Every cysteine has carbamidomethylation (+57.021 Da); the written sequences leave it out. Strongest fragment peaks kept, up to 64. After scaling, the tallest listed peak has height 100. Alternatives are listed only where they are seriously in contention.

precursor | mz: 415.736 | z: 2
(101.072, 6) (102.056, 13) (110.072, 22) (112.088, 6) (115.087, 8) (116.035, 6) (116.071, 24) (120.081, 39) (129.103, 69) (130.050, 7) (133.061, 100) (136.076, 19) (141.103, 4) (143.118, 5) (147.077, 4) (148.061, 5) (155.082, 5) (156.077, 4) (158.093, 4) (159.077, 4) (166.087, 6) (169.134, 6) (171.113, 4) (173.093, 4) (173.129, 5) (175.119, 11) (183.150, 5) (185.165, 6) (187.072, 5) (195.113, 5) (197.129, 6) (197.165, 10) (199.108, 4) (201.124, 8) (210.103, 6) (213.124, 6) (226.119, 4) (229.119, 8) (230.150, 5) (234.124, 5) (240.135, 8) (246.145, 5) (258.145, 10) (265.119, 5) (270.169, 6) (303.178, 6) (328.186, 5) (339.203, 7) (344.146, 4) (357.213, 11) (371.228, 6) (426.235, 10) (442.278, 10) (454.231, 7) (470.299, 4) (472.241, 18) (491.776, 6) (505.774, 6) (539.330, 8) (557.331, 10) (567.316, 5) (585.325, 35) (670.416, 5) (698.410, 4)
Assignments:
- y(1), 133.061
- y(2), 246.145
- b(2), 258.145
- b(3), 357.213
- b(4), 472.241
- b(5), 585.325
- b(6), 698.410
- y(1)-NH3, 116.035
- y(2)-NH3, 229.119
- b(2)-H2O, 240.135
- b(3)-H2O, 339.203
- b(4)-H2O, 454.231
- b(5)-H2O, 567.316
- a(2), 230.150
- a(5), 557.331
- a(6), 670.416
- internal VDI, 328.186
- internal EVD, 344.146
- imm. E, 102.056
Likeliest peptide: KEVDIIN
ID confidence: 99%
PTMs: none
Intensity explained: 40%
Bond coverage: 5 of 6
Observed mass: 829.457 Da
Residues whose order the peaks leave open: K1-E2

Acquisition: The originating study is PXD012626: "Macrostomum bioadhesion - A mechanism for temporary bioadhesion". The sample comes from Macrostomum lignano. Experimental condition: strain: DV1; material: tail tissue; extract: deglycosylated. Digestion enzyme: Lys-N. Instrument = Q Exactive; fragmentation = HCD.